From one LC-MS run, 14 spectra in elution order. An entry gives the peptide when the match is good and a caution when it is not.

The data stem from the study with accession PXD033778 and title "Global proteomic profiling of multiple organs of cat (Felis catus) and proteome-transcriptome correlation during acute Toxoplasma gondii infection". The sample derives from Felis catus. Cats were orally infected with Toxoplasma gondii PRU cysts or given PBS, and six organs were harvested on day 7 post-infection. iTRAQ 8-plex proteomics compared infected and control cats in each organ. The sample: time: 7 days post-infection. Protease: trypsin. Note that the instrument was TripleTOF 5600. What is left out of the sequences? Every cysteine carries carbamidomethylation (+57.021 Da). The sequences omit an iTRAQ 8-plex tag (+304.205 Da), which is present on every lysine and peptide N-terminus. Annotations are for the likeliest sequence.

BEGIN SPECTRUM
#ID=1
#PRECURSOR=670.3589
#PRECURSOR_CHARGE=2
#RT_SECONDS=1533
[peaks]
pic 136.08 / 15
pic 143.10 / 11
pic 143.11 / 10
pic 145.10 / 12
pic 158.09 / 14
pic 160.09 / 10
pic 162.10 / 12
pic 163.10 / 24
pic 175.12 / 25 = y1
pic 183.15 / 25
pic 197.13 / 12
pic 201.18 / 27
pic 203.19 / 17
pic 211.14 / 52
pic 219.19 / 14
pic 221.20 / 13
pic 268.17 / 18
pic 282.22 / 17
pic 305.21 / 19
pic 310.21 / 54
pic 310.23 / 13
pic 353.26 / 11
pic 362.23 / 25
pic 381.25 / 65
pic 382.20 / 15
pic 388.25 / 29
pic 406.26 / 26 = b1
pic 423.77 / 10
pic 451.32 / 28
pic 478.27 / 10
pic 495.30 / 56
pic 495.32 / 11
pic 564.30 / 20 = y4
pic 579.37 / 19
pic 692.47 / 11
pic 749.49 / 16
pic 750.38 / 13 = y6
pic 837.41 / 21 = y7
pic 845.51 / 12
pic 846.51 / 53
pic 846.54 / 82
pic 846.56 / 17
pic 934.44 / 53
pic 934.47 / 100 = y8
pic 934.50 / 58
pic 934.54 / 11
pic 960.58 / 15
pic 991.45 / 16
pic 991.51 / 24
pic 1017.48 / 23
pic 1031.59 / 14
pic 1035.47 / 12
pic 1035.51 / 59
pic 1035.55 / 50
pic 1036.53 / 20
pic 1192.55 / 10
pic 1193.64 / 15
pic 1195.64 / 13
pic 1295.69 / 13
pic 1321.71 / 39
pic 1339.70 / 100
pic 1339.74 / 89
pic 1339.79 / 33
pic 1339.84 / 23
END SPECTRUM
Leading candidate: TPSGEFLER [probable]
PTMs: only the fixed ones | Species: Felis catus | Stretches of unproven order: G4-E5, F6-E8

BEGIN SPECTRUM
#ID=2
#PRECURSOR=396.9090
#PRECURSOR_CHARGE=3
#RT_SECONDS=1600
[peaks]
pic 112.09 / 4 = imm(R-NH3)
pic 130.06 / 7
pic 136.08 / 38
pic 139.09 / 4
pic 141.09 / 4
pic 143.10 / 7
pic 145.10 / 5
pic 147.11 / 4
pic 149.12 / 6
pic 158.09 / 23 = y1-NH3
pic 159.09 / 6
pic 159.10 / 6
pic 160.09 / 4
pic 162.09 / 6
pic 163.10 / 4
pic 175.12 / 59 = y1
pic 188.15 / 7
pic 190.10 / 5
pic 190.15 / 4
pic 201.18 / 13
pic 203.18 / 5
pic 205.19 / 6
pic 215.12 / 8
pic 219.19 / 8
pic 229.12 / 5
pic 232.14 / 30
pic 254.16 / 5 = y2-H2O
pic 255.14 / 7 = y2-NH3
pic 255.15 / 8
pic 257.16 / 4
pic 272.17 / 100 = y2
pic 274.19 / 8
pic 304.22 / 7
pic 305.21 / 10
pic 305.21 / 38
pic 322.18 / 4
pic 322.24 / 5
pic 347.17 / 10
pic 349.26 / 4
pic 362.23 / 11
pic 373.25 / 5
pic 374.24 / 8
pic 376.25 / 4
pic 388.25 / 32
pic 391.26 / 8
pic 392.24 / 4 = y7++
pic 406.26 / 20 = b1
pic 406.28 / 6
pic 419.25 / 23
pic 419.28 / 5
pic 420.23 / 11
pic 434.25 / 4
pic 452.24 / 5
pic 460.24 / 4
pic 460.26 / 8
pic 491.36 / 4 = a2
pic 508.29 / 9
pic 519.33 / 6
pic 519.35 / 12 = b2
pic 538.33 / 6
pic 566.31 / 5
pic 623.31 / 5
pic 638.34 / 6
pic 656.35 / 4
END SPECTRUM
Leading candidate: TLLVADPR [probable]
PTMs: only the fixed ones | Species: Felis catus | Stretches of unproven order: L3-D6

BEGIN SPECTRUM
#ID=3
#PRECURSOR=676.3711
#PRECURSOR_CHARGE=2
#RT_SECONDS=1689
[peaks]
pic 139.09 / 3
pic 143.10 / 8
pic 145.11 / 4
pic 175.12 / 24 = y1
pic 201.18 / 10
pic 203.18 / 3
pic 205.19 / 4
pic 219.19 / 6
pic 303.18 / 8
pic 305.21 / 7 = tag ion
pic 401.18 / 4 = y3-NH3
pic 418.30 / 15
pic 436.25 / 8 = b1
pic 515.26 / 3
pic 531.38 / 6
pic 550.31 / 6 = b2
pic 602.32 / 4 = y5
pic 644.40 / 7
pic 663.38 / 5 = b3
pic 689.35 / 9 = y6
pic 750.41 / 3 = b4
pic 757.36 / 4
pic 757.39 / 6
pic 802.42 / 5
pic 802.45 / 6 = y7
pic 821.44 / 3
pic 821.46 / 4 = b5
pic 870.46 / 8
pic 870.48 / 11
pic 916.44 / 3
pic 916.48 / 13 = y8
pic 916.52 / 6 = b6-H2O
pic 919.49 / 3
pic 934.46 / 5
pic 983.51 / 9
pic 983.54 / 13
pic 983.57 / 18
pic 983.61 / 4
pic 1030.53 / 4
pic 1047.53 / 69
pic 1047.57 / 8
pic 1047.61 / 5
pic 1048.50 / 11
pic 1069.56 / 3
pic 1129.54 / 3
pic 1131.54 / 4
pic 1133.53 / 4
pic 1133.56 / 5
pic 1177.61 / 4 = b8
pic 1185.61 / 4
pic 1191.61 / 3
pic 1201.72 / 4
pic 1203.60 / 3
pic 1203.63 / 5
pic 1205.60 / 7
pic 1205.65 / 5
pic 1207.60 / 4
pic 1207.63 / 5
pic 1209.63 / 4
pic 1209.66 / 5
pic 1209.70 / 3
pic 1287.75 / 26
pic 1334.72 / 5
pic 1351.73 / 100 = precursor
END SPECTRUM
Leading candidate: MNLSAIQDR [secure]
PTMs: only the fixed ones | Stretches of unproven order: I6-D8

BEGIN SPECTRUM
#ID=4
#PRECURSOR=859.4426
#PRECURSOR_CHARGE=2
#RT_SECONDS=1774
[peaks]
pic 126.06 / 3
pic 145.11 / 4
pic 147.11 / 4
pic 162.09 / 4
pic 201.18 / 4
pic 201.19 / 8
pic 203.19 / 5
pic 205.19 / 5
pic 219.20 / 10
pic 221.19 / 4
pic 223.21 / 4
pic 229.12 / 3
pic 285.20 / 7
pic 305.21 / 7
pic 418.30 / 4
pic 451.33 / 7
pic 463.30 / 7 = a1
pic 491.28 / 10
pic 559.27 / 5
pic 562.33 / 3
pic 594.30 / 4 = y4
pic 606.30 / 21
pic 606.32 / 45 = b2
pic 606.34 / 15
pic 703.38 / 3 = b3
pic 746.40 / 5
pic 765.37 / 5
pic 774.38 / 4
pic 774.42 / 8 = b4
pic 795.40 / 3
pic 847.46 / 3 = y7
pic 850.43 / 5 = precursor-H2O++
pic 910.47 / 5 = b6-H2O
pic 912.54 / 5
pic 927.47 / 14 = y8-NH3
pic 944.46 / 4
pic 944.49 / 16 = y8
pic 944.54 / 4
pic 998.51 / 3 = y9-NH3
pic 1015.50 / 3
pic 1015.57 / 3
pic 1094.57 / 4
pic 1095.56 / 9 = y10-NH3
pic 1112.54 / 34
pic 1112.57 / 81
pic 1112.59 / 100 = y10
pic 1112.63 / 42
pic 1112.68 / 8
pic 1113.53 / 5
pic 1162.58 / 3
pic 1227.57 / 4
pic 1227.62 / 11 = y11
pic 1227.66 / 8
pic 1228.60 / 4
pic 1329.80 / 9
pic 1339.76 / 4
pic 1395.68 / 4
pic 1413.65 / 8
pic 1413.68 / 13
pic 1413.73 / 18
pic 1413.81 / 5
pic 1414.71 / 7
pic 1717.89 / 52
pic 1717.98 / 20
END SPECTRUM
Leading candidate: WDPAPGPVQQYR [secure]
PTMs: only the fixed ones | Species: Felis catus | Stretches of unproven order: G6-V8, Q9-R12

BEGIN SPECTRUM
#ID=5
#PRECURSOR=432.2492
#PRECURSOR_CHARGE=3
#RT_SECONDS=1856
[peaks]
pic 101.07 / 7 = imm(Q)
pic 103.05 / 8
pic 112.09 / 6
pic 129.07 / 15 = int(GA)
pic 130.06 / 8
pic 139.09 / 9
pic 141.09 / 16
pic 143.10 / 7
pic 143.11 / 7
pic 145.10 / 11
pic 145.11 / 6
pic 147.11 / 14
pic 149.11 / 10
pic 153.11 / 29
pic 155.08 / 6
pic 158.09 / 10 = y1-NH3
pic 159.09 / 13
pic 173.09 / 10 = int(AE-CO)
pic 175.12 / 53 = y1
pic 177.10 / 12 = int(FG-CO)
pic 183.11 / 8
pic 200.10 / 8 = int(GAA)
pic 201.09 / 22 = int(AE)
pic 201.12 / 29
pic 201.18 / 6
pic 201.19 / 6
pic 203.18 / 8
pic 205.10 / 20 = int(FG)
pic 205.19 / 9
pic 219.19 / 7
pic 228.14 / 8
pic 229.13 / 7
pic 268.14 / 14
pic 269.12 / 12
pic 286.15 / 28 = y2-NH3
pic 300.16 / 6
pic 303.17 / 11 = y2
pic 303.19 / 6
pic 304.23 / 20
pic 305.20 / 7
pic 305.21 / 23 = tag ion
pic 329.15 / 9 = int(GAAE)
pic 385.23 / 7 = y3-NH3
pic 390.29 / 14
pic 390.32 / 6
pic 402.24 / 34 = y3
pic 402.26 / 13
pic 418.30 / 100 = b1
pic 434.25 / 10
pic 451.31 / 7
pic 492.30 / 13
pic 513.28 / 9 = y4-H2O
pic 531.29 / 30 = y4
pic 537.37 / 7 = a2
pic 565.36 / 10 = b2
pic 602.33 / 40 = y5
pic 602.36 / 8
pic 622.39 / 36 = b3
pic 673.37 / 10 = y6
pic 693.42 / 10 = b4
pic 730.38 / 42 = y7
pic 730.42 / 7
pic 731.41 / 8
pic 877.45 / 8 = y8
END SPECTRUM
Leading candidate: LFGAAEVQR [secure]
PTMs: only the fixed ones | Species: Felis catus | Stretches of unproven order: none

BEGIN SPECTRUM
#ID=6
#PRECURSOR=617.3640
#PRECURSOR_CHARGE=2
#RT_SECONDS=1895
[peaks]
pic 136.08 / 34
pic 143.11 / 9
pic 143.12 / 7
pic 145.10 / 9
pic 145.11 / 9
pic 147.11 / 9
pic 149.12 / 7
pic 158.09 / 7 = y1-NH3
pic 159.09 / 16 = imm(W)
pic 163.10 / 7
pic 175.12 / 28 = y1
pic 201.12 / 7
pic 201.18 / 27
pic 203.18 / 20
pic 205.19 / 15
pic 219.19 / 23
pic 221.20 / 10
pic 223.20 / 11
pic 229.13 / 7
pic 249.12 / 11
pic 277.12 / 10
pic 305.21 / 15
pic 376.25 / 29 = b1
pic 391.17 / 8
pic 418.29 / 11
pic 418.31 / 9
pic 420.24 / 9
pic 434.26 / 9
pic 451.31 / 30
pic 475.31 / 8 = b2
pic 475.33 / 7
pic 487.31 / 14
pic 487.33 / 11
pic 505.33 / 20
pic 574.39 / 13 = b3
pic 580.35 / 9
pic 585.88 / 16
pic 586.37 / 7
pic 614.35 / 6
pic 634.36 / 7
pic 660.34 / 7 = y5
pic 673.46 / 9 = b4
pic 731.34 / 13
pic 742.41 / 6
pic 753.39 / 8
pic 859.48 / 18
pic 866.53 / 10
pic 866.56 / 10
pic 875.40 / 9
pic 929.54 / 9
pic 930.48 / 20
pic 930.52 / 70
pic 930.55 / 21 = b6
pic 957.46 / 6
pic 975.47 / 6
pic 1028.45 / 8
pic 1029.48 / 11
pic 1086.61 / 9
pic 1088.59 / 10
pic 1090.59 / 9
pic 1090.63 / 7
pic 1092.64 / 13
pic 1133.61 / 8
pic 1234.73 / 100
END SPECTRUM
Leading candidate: AVVVAWER [secure]
PTMs: only the fixed ones | Species: Felis catus | Stretches of unproven order: A5-W6

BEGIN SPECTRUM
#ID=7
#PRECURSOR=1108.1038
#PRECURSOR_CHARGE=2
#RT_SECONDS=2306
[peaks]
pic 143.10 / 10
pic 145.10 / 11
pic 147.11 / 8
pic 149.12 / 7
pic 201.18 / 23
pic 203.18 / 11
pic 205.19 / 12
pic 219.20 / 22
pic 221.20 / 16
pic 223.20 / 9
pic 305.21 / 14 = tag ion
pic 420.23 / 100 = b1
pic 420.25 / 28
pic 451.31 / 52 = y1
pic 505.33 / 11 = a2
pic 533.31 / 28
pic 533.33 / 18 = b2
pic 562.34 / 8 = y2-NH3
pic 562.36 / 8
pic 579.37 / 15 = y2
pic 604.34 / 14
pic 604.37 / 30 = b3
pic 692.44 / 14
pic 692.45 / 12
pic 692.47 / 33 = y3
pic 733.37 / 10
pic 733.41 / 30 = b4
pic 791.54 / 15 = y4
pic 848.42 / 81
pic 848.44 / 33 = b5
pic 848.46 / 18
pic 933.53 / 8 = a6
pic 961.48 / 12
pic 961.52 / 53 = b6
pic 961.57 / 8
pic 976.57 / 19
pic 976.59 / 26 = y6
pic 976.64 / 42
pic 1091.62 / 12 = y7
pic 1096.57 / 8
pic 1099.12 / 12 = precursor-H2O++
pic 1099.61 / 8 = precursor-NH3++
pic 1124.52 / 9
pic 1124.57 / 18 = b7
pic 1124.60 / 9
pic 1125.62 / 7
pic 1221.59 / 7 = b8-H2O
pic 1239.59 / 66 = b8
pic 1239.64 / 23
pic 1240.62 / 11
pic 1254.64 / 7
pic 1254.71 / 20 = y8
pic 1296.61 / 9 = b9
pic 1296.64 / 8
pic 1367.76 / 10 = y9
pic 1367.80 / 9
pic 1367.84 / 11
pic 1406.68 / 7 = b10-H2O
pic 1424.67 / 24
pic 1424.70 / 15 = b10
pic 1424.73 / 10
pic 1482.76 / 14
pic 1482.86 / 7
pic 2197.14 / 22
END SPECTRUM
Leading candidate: DLAEDLYDGQVLQK [secure]
PTMs: only the fixed ones | Species: Felis catus | Stretches of unproven order: none

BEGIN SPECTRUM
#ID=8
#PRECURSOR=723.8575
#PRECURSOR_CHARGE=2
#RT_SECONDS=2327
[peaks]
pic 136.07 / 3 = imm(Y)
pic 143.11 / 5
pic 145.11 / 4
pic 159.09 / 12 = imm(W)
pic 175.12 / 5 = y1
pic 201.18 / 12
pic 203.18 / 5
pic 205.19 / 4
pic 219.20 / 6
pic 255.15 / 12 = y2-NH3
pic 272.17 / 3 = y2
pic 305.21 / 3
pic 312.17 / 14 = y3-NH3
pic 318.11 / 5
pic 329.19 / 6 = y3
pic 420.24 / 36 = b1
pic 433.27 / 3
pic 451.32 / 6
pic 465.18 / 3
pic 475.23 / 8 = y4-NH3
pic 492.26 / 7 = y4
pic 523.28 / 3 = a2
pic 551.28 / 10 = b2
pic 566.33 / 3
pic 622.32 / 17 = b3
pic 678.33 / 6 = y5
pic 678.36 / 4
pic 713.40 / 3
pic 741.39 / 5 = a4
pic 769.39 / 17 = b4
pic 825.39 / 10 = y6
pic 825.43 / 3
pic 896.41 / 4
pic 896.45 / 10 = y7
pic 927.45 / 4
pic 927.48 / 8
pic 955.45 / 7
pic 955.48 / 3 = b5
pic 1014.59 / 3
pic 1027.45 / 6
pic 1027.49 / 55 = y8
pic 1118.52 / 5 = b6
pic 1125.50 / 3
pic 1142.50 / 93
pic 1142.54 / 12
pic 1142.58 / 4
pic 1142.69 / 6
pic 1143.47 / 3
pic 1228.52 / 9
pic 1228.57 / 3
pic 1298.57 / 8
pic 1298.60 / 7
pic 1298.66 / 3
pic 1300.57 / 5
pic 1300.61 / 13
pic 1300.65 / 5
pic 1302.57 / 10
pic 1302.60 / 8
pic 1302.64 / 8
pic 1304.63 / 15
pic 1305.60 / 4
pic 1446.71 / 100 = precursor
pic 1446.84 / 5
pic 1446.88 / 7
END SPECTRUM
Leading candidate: DMAFWYGPR [secure]
PTMs: only the fixed ones | Species: Felis catus | Stretches of unproven order: none

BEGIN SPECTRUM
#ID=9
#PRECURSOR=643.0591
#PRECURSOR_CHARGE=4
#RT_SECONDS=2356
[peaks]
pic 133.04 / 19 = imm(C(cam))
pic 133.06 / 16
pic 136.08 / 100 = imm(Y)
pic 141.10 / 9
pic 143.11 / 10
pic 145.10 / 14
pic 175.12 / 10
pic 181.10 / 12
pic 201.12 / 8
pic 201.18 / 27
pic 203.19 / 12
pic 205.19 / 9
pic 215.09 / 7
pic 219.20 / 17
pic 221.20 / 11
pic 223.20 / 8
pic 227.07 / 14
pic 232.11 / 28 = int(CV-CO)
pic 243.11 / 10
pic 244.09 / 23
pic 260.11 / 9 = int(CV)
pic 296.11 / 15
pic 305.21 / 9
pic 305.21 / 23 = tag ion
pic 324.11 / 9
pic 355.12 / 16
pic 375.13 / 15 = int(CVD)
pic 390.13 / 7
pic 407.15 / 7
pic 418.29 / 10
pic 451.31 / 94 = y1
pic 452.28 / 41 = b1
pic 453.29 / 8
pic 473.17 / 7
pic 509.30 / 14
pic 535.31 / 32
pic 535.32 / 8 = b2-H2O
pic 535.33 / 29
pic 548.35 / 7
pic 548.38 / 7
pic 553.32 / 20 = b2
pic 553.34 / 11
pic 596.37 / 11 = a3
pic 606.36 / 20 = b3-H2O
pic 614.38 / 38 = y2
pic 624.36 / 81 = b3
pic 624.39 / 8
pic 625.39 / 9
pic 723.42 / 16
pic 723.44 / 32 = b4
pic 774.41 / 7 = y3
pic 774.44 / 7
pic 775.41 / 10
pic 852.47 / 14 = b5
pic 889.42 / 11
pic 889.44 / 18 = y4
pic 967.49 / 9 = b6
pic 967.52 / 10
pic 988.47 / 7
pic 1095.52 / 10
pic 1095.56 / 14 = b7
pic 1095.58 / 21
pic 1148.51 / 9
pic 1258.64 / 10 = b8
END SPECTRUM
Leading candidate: FTAVEDQYYCVDCYK [secure]
PTMs: only the fixed ones | Species: Felis catus | Stretches of unproven order: Y9-V11

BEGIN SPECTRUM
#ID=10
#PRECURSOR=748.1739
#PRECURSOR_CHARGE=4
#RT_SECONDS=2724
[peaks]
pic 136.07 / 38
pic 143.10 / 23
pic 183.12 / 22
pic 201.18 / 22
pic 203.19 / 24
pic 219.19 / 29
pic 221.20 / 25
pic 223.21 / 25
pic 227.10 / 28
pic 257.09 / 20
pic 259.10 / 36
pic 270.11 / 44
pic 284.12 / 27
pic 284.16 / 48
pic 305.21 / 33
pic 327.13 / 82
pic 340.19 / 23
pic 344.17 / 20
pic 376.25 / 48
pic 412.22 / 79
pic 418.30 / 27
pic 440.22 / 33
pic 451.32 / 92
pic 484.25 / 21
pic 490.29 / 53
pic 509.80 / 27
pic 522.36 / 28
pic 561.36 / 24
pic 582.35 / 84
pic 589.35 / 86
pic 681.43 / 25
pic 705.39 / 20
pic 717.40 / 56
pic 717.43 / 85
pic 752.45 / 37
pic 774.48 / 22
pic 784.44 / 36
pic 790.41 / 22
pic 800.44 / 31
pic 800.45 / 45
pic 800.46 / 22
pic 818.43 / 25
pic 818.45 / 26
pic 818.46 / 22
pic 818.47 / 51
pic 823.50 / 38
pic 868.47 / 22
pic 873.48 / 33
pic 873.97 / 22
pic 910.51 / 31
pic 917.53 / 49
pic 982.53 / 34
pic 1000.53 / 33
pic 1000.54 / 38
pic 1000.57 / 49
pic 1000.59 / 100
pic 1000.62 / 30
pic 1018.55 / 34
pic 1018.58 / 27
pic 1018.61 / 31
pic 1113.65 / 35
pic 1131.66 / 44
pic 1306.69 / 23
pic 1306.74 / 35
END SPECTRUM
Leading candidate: unknown

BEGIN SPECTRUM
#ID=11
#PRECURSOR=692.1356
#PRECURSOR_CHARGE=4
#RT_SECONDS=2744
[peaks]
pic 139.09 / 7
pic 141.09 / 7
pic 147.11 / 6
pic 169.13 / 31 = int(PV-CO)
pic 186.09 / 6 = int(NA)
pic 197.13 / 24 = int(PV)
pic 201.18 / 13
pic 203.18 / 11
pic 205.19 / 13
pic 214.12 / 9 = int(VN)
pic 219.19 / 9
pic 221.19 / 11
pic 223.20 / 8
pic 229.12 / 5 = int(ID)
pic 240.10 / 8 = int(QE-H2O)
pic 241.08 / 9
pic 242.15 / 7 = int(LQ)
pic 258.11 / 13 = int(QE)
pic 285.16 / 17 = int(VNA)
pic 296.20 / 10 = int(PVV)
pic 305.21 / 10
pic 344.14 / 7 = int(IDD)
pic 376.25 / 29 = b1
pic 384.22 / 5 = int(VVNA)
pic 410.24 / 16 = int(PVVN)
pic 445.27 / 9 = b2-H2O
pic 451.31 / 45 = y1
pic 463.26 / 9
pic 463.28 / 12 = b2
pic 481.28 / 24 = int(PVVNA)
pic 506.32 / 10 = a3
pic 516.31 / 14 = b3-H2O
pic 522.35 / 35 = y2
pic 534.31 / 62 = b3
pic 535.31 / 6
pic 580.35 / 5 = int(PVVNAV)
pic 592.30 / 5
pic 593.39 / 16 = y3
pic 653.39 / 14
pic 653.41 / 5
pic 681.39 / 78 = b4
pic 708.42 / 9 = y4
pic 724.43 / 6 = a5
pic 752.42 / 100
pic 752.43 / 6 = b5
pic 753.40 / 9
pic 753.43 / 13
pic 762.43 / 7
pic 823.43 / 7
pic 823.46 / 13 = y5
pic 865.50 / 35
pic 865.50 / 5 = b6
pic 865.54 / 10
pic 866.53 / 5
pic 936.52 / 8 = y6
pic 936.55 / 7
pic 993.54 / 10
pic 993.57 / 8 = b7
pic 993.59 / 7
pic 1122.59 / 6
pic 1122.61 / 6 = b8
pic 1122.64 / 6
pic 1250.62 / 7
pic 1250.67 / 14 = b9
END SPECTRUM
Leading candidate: ASAFALQEQPVVNAVIDDAAK [secure]
PTMs: only the fixed ones | Species: Felis catus | Stretches of unproven order: P10-V15

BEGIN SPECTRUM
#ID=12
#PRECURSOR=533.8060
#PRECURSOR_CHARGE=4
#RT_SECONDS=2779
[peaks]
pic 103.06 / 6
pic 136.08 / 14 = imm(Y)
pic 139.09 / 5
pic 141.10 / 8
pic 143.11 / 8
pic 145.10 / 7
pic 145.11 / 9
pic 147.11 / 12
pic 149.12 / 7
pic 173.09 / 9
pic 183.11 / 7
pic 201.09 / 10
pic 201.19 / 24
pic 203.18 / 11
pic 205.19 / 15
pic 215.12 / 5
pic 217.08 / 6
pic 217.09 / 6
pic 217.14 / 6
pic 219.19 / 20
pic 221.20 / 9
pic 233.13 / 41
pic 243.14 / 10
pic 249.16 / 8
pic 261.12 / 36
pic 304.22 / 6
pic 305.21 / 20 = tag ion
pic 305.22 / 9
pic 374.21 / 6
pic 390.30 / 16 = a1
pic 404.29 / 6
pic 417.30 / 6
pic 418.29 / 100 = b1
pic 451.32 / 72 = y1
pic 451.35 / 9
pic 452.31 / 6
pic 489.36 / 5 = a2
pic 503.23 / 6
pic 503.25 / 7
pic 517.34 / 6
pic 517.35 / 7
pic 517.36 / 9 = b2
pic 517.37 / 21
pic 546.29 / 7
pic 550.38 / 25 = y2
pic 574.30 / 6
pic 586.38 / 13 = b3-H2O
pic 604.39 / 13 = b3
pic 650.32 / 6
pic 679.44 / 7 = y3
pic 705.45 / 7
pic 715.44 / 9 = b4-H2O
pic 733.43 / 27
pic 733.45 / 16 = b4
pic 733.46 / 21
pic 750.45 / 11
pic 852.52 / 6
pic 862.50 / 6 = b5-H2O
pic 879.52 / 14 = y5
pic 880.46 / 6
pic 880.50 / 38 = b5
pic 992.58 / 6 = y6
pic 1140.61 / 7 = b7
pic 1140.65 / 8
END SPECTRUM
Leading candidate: LVSEFPYIEAEVK [secure]
PTMs: only the fixed ones | Species: Felis catus | Stretches of unproven order: P6-Y7, E9-A10

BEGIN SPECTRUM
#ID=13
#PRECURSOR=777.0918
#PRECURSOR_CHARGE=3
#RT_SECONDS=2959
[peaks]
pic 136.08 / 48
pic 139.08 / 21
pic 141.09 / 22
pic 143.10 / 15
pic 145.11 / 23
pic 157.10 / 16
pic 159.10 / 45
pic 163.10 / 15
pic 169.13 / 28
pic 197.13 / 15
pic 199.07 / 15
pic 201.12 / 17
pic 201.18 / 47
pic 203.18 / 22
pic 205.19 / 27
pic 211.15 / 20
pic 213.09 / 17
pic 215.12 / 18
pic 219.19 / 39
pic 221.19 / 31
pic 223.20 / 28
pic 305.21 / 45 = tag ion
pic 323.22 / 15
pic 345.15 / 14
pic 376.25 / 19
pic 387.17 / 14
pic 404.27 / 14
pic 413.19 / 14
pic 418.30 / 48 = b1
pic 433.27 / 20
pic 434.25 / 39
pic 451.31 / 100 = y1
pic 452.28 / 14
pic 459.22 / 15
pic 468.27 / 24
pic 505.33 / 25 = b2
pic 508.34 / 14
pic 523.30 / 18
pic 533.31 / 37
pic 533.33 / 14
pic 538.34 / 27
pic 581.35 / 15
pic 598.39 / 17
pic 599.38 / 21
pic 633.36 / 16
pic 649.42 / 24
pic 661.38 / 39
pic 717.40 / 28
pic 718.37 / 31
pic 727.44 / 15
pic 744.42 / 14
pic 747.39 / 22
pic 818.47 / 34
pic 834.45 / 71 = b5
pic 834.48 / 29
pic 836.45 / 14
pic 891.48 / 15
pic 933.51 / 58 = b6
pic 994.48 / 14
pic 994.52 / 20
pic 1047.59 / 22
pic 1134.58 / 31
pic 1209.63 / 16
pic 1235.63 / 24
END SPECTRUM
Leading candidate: ISVDDVLPVFDNLM[Oxidation]K [probable]
PTMs: oxidation on M14 | Stretches of unproven order: V3-D5, L7-M14

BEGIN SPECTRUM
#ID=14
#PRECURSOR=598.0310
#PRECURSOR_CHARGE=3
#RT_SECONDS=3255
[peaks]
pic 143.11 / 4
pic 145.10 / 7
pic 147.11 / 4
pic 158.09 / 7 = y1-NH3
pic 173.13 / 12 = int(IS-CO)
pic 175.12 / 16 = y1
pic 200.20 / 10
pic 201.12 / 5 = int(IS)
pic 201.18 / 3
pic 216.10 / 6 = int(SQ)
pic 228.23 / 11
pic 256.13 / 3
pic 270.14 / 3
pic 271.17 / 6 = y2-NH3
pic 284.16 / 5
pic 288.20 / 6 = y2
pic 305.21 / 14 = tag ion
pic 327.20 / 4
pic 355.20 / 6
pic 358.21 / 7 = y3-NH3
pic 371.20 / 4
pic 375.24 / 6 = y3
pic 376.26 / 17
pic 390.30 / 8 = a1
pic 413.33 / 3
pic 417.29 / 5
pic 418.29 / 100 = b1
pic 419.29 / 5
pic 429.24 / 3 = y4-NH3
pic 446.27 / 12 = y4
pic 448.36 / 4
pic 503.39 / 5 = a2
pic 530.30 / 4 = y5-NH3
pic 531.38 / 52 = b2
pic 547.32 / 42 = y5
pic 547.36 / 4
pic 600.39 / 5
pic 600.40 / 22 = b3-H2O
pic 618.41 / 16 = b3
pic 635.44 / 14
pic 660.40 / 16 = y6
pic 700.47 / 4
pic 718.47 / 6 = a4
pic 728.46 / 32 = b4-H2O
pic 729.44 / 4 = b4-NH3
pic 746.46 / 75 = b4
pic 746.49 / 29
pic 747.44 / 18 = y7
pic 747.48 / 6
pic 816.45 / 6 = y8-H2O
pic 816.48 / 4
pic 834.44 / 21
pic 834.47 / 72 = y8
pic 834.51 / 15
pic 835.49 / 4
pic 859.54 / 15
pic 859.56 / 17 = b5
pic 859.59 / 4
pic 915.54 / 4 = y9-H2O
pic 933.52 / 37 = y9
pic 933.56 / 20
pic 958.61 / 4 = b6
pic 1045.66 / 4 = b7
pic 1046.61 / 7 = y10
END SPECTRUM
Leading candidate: LISQIVSSITASLR [secure]
PTMs: only the fixed ones | Stretches of unproven order: none